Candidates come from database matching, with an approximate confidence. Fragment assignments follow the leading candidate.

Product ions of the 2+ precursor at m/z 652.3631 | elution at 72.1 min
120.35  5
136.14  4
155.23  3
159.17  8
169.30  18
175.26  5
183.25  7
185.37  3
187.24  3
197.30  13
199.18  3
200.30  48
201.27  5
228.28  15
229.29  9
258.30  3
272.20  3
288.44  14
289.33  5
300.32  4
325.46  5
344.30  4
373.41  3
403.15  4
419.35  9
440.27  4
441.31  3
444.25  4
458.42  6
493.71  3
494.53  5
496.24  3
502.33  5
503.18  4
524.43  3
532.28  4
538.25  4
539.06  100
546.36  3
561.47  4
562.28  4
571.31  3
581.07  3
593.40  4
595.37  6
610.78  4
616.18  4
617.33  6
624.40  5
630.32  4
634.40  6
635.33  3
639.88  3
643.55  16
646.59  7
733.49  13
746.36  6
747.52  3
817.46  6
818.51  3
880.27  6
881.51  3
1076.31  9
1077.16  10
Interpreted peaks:
y1 +R	175.26
y3 +PF	419.35
y4 +L	532.28
y5 +N	646.59
y6 +S	733.49
y9^2 +PVF	539.06
b2 +NL	228.28
b3 +P	325.46
b5 +VF	571.31
a2	200.30
prec-H2O^2	643.55
imm(F)	120.35
Top candidate: NLPVFSNLPFR (prob. 99%)
Modified residues: none; Elemental formula: C62H94N16O15; Calculated mass: 1302.7085 Da; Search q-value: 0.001; Observed mass: 1302.712 Da; Order taken from the database: N1-L2, V4-F5, P9-F10

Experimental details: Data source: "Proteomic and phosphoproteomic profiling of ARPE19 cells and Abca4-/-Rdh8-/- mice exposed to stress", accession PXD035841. The study's record names Homo sapiens and Mus musculus. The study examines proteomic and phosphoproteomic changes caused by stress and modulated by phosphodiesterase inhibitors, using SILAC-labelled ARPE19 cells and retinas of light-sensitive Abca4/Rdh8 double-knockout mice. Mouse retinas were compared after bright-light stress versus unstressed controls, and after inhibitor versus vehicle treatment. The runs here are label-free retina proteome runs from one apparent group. The sample: genotype: Abca4-/-Rdh8-/- double knockout; material: retina. Proteolysis was carried out with trypsin. Acquisition details: instrument Orbitrap Fusion Lumos, fragmentation HCD. MS2 resolution: low (0.5 m/z tolerance).